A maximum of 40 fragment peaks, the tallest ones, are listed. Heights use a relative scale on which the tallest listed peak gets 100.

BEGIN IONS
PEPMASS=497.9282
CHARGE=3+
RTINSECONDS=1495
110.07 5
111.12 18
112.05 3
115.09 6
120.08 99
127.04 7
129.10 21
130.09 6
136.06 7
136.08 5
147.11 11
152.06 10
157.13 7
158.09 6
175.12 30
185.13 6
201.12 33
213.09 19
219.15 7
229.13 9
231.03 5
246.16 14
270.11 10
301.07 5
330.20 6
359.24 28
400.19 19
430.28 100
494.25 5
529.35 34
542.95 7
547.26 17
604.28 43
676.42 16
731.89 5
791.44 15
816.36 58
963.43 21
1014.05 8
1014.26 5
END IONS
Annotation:
- 175.12: y1
- 246.16: y2
- 359.24: y3
- 430.28: y4
- 529.35: y5
- 676.42: y6
- 791.44: y7
- 400.19: b3
- 547.26: b4
- 604.28: b5
- 816.36: b7
- 963.43: b8
- 158.09: y1-NH3
- 229.13: y2-NH3
- 330.20: y6-NH3 2+
- 157.13: internal AL-CO
- 185.13: internal AL
- 213.09: internal PD
- 270.11: internal GPD
- 120.08: immonium F
Candidate: RQDFGPDFVALAR (very high)
Precursor error: -0.2 ppm | Share of listed intensity explained: 76% | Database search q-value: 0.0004 | Species: Caulobacter vibrioides | Order not fixed by the main ion series: R1-D3

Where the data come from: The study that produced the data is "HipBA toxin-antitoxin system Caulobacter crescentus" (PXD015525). The sample originates from Caulobacter vibrioides NA1000. Sample details: strain: NA1000; material: cells; genotype: wild type; time: exponential phase; medium: PYE; extract: SCX fraction, IMAC phosphopeptide enrichment. Enzymatic digestion was performed using trypsin. The instrument in this experiment was Q Exactive; ions were fragmented by HCD.